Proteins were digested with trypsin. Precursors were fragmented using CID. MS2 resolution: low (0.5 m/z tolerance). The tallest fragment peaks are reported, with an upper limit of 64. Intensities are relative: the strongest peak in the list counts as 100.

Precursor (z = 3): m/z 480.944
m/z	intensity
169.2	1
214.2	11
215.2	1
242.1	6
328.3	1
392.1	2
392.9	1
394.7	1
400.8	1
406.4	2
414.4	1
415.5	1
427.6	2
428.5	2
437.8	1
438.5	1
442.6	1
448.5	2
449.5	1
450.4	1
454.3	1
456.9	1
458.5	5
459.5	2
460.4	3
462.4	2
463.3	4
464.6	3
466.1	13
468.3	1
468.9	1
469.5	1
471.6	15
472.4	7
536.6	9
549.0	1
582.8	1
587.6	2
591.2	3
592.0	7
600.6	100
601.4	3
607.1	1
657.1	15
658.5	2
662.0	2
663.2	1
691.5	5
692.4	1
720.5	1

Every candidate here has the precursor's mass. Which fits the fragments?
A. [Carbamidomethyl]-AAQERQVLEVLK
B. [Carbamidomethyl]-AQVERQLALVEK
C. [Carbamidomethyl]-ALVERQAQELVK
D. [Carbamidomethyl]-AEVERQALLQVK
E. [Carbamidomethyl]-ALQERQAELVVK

Chosen: E ([Carbamidomethyl]-ALQERQAELVVK).

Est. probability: 0.85
Annotation:
y10++ 600.6
y11++ 657.1
y8++ 471.6
a2 214.2
y9++ 536.6
b2 242.1
y4 458.5
y4 M+1 459.5